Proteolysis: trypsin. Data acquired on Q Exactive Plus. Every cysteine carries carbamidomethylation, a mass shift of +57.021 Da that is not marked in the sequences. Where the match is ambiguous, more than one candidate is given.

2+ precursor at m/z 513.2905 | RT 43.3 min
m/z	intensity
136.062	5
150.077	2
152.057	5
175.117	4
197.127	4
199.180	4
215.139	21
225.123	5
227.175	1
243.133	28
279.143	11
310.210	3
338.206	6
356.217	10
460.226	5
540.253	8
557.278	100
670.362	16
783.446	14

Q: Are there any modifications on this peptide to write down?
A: Nope.

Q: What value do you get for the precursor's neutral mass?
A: 1024.566 Da, obtained as 2 × (m/z − 1.00728).

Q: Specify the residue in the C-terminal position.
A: Residue: arginine (R).

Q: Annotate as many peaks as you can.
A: 557.278 [y5] | 243.133 [b2] | 215.139 [a2] | 670.362 [y6] | 783.446 [y7] | 279.143 [y5++] | 356.217 [b3] | 540.253 [y5-NH3] | 338.206 [b3-H2O] | 460.226 [y4] | 225.123 [b2-H2O] | 175.117 [y1] | 199.180 [LL-CO internal] | 227.175 [LL internal]

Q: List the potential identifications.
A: ELLLPGNNR, very high

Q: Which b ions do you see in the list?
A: b2 and b3.

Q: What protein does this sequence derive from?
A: Intercellular adhesion molecule 1 (ICAM1, P05362), residues 68 to 76.

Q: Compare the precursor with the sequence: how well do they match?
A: Error -0.1 ppm vs. calculated m/z 513.2905.

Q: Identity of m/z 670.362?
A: m/z 670.362 is y6: the last 6 residues (LPGNNR), charge 1+.